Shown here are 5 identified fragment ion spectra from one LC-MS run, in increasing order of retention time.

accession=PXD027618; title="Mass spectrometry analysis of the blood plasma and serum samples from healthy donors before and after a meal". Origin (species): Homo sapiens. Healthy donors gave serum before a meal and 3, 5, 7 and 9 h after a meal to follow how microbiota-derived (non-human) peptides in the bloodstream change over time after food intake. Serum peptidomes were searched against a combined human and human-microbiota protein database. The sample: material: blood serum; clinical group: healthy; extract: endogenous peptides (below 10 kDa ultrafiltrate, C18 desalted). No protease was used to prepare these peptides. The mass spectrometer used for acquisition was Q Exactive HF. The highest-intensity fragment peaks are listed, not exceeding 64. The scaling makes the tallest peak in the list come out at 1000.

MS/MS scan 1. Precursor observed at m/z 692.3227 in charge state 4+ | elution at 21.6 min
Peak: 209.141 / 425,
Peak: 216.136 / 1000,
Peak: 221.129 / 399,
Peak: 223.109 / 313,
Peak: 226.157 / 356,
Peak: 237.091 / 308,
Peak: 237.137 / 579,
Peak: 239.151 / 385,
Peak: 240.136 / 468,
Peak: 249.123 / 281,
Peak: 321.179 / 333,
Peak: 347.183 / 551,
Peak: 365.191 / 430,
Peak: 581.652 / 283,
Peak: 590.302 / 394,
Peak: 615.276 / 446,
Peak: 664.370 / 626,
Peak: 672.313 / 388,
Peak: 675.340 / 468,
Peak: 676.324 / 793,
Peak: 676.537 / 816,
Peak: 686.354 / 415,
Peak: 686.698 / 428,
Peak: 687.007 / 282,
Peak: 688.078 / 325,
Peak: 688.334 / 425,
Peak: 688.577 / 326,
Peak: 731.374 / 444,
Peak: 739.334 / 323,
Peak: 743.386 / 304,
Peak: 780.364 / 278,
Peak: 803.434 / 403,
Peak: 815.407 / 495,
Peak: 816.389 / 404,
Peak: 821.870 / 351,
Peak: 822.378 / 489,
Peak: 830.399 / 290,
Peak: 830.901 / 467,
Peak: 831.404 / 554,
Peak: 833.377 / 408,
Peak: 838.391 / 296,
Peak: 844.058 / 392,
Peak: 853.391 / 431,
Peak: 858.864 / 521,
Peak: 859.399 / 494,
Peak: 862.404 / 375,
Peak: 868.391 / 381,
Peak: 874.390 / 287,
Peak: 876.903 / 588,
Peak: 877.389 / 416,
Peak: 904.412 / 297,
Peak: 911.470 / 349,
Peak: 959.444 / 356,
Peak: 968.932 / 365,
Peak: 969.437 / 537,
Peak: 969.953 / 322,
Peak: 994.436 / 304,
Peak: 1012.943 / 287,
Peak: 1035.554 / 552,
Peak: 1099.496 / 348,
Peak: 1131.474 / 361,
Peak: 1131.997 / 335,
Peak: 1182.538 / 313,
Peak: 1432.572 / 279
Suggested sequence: KQFTSSTSYNRGDSTFESKSYKM(+15.99)A
Probability correct: 90%
Theoretical neutral mass: 2765.2603 Da; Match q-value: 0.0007; Stretches of unproven order: K1-S14, T15-F16, S20-Y21, M23-A24
Peak labels: y2 237.091; y3 365.191; y5 615.276; y6 743.386; y7 830.399; y8 959.444; b14²⁺ 780.364; b16²⁺ 904.412; b17²⁺ 968.932; b22³⁺ 844.058; b2-H2O 239.151; b2-NH3 240.136; b15-H2O²⁺ 821.870; b15-NH3²⁺ 822.378; precursor-CH4SO⁴⁺ 676.324; precursor-NH3⁴⁺ 688.078; precursor-NH3⁴⁺+i 688.334; b17²⁺+i 969.437

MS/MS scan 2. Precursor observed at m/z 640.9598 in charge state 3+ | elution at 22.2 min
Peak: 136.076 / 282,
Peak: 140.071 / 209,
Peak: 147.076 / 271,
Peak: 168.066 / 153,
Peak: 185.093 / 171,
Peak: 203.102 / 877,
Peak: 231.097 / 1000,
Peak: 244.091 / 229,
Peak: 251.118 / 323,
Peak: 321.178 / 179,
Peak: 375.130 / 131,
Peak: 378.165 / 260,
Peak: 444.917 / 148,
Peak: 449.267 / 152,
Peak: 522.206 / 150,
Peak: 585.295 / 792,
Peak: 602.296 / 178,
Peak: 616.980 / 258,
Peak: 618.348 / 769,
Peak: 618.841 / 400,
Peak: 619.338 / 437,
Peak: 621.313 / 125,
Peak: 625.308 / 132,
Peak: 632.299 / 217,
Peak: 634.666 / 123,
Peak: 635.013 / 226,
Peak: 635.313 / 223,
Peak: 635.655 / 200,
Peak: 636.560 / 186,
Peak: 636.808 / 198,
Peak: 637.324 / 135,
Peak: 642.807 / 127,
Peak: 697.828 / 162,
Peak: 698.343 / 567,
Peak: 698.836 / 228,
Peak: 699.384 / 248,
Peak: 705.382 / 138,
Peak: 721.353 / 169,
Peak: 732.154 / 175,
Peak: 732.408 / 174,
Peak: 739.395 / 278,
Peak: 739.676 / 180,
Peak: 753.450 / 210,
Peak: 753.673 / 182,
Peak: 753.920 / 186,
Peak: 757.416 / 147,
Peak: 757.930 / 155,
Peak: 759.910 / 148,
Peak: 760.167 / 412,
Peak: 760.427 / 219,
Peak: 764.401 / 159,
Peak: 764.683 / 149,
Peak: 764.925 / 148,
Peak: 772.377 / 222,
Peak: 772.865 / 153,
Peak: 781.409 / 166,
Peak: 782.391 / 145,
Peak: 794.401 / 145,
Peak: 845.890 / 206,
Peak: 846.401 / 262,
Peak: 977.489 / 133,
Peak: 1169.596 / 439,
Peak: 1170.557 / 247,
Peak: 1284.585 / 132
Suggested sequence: TEFMQDPDEEHLKKSS
Probability correct: 90%
Theoretical neutral mass: 1919.8571 Da; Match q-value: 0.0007; Stretches of unproven order: T1-E2, M4-Q5, P7-L12, K14-S16
Peak labels: y3 321.178; y4 449.267; y10 1169.596; y10²⁺ 585.295; y11 1284.585; y11²⁺ 642.807; y14²⁺ 845.890; b2 231.097; b3 378.165; y12-H2O²⁺ 697.828; a2 203.102; MQD internal 375.130

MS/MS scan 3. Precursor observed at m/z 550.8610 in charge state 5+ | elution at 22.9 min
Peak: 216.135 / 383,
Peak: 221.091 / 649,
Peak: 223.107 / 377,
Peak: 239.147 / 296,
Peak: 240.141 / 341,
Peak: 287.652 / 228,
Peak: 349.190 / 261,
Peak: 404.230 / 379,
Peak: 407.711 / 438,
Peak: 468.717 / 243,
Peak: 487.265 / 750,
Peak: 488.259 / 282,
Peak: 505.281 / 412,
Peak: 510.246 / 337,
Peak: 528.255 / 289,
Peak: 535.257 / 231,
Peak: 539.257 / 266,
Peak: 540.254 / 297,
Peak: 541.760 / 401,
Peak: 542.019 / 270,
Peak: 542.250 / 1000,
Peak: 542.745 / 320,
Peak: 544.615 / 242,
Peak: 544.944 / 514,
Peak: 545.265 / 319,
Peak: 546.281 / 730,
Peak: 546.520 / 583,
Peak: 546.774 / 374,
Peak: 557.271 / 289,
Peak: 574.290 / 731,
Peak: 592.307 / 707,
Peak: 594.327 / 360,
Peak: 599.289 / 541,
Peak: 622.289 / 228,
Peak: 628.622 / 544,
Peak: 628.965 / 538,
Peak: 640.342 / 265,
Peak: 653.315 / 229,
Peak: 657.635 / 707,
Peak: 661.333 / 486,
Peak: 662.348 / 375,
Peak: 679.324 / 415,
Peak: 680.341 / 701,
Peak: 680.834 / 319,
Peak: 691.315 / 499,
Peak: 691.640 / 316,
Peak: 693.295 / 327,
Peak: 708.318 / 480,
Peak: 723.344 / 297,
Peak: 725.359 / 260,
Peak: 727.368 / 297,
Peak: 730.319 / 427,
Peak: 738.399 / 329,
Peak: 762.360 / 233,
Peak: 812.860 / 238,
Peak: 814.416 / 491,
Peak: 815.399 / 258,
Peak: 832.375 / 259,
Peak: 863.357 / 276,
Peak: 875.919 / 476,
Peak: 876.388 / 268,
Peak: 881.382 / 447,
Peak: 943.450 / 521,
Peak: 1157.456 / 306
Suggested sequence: KQFTSSTSYNRGDSTFESKSYKMA
Probability correct: 99%
Theoretical neutral mass: 2749.2654 Da; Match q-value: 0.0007; Stretches of unproven order: K1-F3, Y9-G12, D13-F16, S20-Y21, M23-A24
Peak labels: y2 221.091; y3 349.190; y5 599.289; y6 727.368; y7 814.416; y7²⁺ 407.711; y8 943.450; y16³⁺ 628.622; y17³⁺ 657.635; y18³⁺ 691.315; b3 404.230; b4 505.281; b5 592.307; b12²⁺ 679.324; b2-H2O 239.147; b4-H2O 487.265; b4-NH3 488.259; b5-H2O 574.290; b5-H2O²⁺ 287.652; b6-H2O 661.333

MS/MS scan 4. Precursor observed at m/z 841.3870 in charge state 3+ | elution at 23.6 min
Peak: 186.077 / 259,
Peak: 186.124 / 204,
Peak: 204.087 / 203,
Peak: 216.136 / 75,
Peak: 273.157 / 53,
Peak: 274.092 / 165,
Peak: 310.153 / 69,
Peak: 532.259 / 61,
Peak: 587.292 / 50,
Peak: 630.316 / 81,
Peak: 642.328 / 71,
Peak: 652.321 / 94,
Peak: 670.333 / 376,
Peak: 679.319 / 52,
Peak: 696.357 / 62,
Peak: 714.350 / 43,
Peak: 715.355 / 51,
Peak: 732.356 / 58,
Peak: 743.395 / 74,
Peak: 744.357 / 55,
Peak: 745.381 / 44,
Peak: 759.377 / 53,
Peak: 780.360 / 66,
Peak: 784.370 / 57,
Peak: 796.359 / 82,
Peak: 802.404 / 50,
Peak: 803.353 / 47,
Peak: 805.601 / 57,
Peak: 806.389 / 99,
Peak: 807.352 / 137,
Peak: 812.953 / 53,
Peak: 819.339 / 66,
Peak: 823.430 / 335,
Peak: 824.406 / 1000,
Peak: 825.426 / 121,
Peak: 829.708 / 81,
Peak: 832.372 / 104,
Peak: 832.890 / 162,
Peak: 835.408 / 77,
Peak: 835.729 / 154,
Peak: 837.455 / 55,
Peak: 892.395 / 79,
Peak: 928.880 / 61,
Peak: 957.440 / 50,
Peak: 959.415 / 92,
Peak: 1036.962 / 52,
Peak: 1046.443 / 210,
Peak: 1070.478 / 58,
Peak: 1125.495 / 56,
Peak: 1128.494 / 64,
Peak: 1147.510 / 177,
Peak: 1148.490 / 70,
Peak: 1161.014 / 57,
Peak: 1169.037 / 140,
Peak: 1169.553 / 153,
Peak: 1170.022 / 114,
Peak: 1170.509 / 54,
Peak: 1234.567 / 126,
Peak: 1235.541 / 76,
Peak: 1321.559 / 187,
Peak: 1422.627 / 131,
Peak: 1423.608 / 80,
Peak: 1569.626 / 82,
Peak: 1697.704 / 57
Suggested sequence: GKSSSYSKQFTSSTSYNRGDSTF
Probability correct: 90%
Theoretical neutral mass: 2521.1357 Da; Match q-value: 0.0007; Stretches of unproven order: G1-K2, S4-K8, Q9-F10, N17-S21, T22-F23
Peak labels: y7 796.359; y8 959.415; y9 1046.443; y10 1147.510; y12 1321.559; y13 1422.627; y20²⁺ 1125.495; y21²⁺ 1169.037; b2 186.124; b3 273.157; b8 825.426; b21²⁺ 1128.494; b13-H2O²⁺ 679.319; b22-H2O²⁺ 1170.022; b22-NH3²⁺ 1170.509

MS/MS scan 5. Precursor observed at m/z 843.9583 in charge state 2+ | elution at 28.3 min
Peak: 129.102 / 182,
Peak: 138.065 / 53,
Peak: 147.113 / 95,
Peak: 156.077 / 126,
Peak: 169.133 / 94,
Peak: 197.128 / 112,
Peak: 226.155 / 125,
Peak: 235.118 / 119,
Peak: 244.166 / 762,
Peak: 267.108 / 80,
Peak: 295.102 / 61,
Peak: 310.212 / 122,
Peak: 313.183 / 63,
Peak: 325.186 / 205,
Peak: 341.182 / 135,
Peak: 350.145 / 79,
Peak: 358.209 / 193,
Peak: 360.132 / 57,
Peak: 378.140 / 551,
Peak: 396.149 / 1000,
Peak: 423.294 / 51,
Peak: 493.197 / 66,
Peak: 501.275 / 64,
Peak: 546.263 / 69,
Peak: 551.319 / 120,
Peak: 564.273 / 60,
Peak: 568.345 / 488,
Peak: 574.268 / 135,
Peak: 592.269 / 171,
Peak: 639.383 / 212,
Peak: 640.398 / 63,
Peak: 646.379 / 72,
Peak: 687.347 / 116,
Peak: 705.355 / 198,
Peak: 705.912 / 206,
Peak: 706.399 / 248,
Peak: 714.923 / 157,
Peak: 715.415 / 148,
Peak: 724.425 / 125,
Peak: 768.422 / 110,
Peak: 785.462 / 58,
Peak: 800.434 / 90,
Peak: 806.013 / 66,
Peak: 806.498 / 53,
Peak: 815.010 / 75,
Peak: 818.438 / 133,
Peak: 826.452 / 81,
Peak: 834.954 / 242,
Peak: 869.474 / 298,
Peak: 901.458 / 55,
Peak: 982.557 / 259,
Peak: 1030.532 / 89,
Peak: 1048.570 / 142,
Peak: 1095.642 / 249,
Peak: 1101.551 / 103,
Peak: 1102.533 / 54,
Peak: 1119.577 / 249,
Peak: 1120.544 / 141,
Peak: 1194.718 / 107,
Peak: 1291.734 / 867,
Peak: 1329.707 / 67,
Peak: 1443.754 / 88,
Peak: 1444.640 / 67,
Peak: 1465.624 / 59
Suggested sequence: EEHPVLLTEAPLNPK
Probability correct: 99%
Theoretical neutral mass: 1685.8988 Da; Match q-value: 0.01; Stretches of unproven order: P11-L12
Peak labels: y1 147.113; y2 244.166; y3 358.209; y5 568.345; y6 639.383; y7 768.422; y8 869.474; y9 982.557; y10 1095.642; y11 1194.718; y12²⁺ 646.379; y13²⁺ 714.923; b3 396.149; b4 493.197; b5 592.269; b6 705.355; b7 818.438; b10 1119.577; b12 1329.707; b13 1443.754; y1-H2O 129.102; y2-H2O 226.155; y3-NH3 341.182; y5-NH3 551.319; y13-H2O²⁺ 705.912; y13-NH3²⁺ 706.399; b3-H2O 378.140; b5-H2O 574.268; b6-H2O 687.347; b7-H2O 800.434; b9-H2O 1030.532; b10-H2O 1101.551; a5 564.273; precursor-H2O²⁺ 834.954; PV-CO internal 169.133; PV internal 197.128; HP internal 235.118; EH internal 267.108; PVL internal 310.212; PLN internal 325.186; PVLL internal 423.294